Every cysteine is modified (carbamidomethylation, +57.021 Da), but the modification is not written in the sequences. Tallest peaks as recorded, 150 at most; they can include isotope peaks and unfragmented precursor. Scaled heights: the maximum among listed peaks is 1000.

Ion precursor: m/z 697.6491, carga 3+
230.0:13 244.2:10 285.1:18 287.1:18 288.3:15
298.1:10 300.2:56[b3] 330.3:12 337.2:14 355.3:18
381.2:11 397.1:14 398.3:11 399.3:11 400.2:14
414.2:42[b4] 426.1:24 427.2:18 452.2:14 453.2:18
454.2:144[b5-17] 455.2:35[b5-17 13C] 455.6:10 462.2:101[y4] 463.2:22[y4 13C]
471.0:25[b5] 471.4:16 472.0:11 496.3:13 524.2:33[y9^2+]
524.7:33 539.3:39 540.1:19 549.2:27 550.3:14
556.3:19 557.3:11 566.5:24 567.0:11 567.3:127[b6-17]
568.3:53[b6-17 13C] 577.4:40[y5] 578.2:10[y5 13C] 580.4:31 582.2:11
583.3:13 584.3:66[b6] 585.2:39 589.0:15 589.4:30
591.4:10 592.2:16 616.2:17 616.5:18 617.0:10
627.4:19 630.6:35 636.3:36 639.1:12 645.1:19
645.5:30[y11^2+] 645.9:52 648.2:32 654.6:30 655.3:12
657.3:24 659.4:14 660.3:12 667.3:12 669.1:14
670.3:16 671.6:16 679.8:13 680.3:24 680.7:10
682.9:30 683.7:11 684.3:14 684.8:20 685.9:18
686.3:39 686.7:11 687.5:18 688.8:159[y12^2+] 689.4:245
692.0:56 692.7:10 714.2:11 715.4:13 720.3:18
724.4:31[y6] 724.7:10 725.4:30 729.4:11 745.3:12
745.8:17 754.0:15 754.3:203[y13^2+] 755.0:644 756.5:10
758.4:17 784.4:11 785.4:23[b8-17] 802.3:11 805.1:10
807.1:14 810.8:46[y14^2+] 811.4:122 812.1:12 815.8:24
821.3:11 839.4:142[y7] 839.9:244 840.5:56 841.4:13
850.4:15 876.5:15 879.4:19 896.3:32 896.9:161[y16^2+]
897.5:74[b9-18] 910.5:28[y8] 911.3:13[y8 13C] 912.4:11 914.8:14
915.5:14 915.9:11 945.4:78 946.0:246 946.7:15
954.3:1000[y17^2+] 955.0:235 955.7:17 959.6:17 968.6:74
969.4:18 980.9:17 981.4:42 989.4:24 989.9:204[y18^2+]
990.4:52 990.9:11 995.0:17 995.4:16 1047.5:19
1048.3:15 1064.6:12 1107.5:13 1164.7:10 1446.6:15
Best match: LADNGIMSIEHADFDGTER (prob. 99%)
Modified residues: none | Chemical formula: C87H135N25O33S | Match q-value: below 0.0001 | Source protein: CCT-beta (AB1Y20_021935, A0AB34JHG8) | Location: 305-323 | Organism: Prymnesium parvum | Residues whose order the peaks leave open: I9-E10, G16-R19

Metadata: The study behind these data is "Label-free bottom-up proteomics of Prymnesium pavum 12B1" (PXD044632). The sample originates from Prymnesium parvum. Recorded for this sample: strain: 12B1; material: lyophilized cell pellet; extract: tryptic peptides (urea/SDS lysate). Protease used: trypsin. Spectra were acquired by CID fragmentation; the instrument was Orbitrap Fusion. Fragment masses are of low resolution, good to about 0.5 m/z.